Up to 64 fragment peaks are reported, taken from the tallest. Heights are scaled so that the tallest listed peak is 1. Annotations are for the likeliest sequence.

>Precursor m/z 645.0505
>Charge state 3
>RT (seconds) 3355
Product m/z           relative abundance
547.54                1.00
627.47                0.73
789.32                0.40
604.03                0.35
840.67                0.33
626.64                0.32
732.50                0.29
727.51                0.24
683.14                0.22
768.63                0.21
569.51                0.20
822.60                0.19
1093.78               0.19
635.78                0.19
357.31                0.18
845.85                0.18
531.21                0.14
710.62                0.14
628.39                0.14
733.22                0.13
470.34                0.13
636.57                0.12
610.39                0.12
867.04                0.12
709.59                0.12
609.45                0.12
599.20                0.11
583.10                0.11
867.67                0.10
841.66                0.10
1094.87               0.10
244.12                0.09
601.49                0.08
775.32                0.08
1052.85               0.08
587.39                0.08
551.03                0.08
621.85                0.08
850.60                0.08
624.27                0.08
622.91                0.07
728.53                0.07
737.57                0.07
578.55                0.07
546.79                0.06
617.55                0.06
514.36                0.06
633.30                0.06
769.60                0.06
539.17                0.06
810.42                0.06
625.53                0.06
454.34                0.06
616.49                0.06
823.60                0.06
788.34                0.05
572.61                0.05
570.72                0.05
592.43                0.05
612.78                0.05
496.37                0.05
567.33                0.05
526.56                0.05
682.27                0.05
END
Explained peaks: {"357.31": "y3+", "470.34": "y4+", "496.37": "b5-H2O+", "514.36": "b5+", "547.54": "y10++", "569.51": "y5+", "604.03": "y11++", "610.39": "b7-H2O+", "683.14": "b14++", "710.62": "y14++", "727.51": "b8+", "728.53": "b8+ iso1", "732.50": "b15++", "768.63": "y7+", "769.60": "y7+ iso1", "775.32": "y15++", "789.32": "b16++", "822.60": "b9-H2O+", "840.67": "b9+", "841.66": "b9+ iso1", "845.85": "b17++", "867.04": "y17++", "1093.78": "y10+", "1094.87": "y10+ iso1"}
Hits:
1. VTIAQ[+0.9840]GGVLPN[+0.9840]IQAVLLPK (confidence 65%)
2. VTIAQ[+0.9840]GGVLPNIQ[+0.9840]AVLLPK (confidence 30%)

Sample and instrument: Sample origin: Homo sapiens. Sample details: strain: HEK293T; material: cells; treatment: bait: MALAT1-targeting guide RNA; method: CARPID proximity labelling, LC-MS/MS. For digestion, trypsin was used. The fragment scans are low resolution (about ±0.5 m/z).